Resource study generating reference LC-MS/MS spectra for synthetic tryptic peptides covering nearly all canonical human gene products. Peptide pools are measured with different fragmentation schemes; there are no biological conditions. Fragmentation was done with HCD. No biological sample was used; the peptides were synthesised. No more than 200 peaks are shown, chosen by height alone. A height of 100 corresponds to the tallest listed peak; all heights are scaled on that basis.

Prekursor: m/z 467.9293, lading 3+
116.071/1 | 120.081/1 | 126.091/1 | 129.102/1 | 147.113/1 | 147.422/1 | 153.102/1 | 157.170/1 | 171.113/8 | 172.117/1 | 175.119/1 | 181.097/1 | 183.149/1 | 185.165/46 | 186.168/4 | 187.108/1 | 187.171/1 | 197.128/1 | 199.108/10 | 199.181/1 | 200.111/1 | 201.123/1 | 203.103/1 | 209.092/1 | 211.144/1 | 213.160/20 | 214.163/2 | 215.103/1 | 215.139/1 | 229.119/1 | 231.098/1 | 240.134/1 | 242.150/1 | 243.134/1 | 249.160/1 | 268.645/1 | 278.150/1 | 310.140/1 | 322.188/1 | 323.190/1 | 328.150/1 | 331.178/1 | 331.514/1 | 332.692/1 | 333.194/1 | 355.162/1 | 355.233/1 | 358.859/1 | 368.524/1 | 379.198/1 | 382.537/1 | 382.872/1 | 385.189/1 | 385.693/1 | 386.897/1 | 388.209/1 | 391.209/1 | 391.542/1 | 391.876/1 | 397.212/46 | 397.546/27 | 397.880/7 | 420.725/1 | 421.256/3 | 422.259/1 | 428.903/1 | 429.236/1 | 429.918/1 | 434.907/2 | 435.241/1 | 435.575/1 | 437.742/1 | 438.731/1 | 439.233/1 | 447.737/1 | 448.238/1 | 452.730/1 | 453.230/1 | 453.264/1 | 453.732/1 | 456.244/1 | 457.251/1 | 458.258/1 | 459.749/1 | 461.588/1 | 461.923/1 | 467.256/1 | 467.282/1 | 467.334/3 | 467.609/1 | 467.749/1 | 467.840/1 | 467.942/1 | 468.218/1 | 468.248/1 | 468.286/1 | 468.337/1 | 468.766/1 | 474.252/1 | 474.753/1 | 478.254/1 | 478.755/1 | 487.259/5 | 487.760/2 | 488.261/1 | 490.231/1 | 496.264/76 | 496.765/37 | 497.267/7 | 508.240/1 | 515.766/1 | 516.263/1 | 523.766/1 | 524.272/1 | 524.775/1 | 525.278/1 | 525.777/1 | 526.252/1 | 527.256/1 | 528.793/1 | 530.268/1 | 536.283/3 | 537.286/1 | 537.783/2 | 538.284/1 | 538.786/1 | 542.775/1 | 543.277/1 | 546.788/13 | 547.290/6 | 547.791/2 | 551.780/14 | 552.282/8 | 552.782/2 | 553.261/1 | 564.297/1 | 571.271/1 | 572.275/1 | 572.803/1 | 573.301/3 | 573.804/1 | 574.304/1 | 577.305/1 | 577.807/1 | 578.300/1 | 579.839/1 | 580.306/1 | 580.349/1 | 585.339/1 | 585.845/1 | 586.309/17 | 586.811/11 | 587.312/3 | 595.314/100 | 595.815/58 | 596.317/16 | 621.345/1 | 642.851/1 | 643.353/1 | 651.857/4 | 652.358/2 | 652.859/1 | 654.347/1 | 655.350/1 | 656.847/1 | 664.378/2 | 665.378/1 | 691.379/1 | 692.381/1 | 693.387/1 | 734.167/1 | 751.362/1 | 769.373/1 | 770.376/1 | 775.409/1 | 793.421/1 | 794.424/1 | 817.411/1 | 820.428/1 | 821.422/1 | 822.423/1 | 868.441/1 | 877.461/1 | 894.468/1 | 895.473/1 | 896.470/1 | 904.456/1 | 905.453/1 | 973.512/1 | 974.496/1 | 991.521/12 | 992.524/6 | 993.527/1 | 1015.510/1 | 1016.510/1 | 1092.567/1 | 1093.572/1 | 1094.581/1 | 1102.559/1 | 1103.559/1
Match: VLPTPTEKDVFR
How sure: 99%
Could also be: nothing close
Theoretical neutral mass: 1400.7664 Da | Error: -0.2 ppm | Share of listed intensity explained: 85% | Cleavages seen: 11 of 11 | Order taken from the database: none
Ions assigned:
- 175.119: y1
- 322.188: y2
- 421.256: y3
- 536.283: y4
- 268.645: y4^2
- 664.378: y5
- 332.692: y5^2
- 793.421: y6
- 397.212: y6^2
- 894.468: y7
- 447.737: y7^2
- 991.521: y8
- 496.264: y8^2
- 1092.567: y9
- 546.788: y9^2
- 595.314: y10^2
- 651.857: y11^2
- 434.907: y11^3
- 213.160: b2
- 775.409: y6-H2O
- 388.209: y6-H2O^2
- 438.731: y7-H2O^2
- 973.512: y8-H2O
- 974.496: y8-NH3
- 487.259: y8-H2O^2
- 537.783: y9-H2O^2
- 586.309: y10-H2O^2
- 642.851: y11-H2O^2
- 185.165: a2
- 461.923: parent-H2O^3
- 171.113: internal PT-CO
- 181.097: internal PT-H2O
- 183.149: internal LP-CO
- 187.108: internal DV-CO
- 199.108: internal PT
- 203.103: internal TE-CO
- 211.144: internal LP
- 215.103: internal DV
- 231.098: internal TE
- 310.140: internal PTE-H2O
- 328.150: internal PTE
- 456.244: internal PTEK
- 526.252: internal PTPTE
- 571.271: internal PTEKD
- 654.347: internal PTPTEK
- 120.081: imm. F
- 172.117: internal PT-CO iso1
- 186.168: a2 iso1
- 187.171: a2 iso2
- 200.111: internal PT iso1
- 214.163: b2 iso1
- 323.190: y2 iso1
- 333.194: y5^2 iso1
- 422.259: y3 iso1
- 435.241: y11^3 iso1
- 435.575: y11^3 iso2
- 439.233: y7-H2O^2 iso1
- 448.238: y7^2 iso1
- 457.251: internal PTEK iso1
- 487.760: y8-H2O^2 iso1
- 488.261: y8-H2O^2 iso2
- 496.765: y8^2 iso1
- 497.267: y8^2 iso2
- 527.256: internal PTPTE iso1
- 537.286: y4 iso1
- 538.284: y9-H2O^2 iso1
- 538.786: y9-H2O^2 iso2
- 547.290: y9^2 iso1
- 547.791: y9^2 iso2
- 572.275: internal PTEKD iso1
- 586.811: y10-H2O^2 iso1
- 587.312: y10-H2O^2 iso2
- 595.815: y10^2 iso1
- 596.317: y10^2 iso2
- 643.353: y11-H2O^2 iso1
- 652.358: y11^2 iso1
- 652.859: y11^2 iso2
- 655.350: internal PTPTEK iso1
- 665.378: y5 iso1
- 794.424: y6 iso1
- 895.473: y7 iso1
- 896.470: y7 iso2
- 992.524: y8 iso1
- 993.527: y8 iso2
- 1093.572: y9 iso1
- 1094.581: y9 iso2